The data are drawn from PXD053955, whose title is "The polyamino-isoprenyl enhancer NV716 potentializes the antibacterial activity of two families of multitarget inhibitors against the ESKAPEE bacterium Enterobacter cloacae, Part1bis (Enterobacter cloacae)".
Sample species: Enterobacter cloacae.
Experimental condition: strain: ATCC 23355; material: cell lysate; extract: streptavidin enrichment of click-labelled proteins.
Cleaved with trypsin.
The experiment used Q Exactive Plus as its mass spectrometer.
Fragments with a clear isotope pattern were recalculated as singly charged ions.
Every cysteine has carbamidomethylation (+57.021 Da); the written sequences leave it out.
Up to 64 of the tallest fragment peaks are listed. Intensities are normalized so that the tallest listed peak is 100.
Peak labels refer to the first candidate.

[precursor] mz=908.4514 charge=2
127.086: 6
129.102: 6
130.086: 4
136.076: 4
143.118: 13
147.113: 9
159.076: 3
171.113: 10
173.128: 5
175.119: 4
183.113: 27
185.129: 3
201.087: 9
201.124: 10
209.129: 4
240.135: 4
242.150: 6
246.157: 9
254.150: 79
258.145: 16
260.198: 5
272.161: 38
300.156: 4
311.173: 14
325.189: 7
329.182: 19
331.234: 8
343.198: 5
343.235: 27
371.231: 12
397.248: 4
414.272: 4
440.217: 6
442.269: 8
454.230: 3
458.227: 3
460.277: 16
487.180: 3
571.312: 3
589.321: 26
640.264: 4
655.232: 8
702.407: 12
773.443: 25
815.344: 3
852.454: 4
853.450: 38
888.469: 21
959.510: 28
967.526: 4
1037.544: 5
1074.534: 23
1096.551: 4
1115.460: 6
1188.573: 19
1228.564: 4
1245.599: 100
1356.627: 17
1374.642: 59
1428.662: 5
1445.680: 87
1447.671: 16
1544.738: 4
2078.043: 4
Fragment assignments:
1245.599,y12+
1445.680,y14+
254.150,b3-H2O+
1374.642,y13+
272.161,b3+
959.510,y9+
343.235,a4+
183.113,b2-H2O+
589.321,y5+
773.443,y7+
1074.534,y10+
888.469,y8+
1188.573,y11+
329.182,int SAVA
1356.627,b14+
258.145,int SAV
460.277,y4+
143.118,int AV-CO
702.407,y6+
371.231,b4+
171.113,int AV
201.124,b2+
147.113,y1+
201.087,int AE
331.234,y3+
442.269,b5+
242.150,int AVA
129.102,y1-H2O+
1428.662,y14-NH3+
173.128,a2+
260.198,y2+
130.086,y1-NH3+
300.156,int VAE
1228.564,y12-NH3+
414.272,a5+
1544.738,y15+
240.135,int SAV-H2O
159.076,int SA
571.312,b6+
185.129,int AI
Candidates, best first:
  LSAVAEGNDADAIEEAIK - 0.99
Modified residues: none | Calculated monoisotopic mass: 1814.8898 Da | Backbone bonds with an ion: 16 of 17 | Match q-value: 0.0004 | Taxon: Enterobacter cloacae | Measured neutral mass: 1814.888 Da